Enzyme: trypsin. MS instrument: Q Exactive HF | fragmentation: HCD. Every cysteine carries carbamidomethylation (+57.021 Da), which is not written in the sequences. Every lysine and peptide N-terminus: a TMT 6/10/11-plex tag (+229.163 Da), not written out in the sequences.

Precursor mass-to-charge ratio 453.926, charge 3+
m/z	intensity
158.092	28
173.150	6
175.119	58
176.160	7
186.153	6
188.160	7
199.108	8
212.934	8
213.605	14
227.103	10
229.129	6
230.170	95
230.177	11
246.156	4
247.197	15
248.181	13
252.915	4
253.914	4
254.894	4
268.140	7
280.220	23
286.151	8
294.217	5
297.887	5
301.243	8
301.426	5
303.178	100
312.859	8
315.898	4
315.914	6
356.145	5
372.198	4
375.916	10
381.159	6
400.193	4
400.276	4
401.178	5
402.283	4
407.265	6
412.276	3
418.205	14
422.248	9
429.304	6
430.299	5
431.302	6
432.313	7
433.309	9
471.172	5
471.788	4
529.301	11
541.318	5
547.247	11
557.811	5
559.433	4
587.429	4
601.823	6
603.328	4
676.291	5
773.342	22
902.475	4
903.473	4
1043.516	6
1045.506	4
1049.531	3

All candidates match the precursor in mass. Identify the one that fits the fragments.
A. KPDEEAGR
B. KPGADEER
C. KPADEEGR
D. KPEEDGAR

Option: D; peptide: KPEEDGAR. b and y ion matches: 7 for A, 5 for B, 5 for C and 13 for D.

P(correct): 99%
Marked peaks:
175.119	y1
246.156	y2
303.178	y3
418.205	y4
547.247	y5
676.291	y6
773.342	y7
587.429	b1
294.217	b1++
407.265	b3++
471.788	b4++
529.301	b5++
557.811	b6++
158.092	y1-NH3
229.129	y2-NH3
286.151	y3-NH3
400.193	y4-H2O
401.178	y4-NH3
559.433	a1
199.108	internal PE-CO
227.103	internal PE
356.145	internal PEE
471.172	internal PEED
230.170	whole tag